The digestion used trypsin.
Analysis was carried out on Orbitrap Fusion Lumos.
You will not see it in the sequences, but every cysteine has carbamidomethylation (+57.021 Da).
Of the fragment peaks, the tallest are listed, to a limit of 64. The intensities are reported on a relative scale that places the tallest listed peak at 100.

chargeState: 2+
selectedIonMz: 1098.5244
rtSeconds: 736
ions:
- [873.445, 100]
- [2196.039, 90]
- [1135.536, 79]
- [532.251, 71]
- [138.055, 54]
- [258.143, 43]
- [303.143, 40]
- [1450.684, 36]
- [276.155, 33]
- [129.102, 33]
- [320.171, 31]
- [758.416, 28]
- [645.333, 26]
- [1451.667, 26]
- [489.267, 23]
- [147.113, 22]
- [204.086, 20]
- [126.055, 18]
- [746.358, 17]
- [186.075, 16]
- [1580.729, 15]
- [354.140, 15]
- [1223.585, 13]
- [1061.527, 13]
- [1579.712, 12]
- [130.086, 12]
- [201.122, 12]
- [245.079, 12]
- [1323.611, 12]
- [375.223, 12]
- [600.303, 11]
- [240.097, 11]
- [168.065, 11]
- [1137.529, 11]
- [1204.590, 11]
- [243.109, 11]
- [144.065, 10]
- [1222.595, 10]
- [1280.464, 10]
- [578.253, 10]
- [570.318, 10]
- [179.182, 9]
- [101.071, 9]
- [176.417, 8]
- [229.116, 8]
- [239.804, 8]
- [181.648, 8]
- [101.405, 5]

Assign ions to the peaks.
101.071 Q immonium
129.102 y1-H2O
130.086 y1-NH3
147.113 y1
201.122 internal SL
229.116 internal DL
243.109 internal QN
245.079 internal DE
258.143 y2-H2O
276.155 y2
303.143 b2-NH3
320.171 b2
375.223 y3
489.267 y4
532.251 b4
600.303 y5-NH3
645.333 b5
746.358 y6
758.416 b6
873.445 b7
1135.536 b9
1323.611 y11
1450.684 b12
1579.712 b13
2196.039 parent

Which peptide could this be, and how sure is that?
YRPDLIDFDSLDEQNVEK (99%)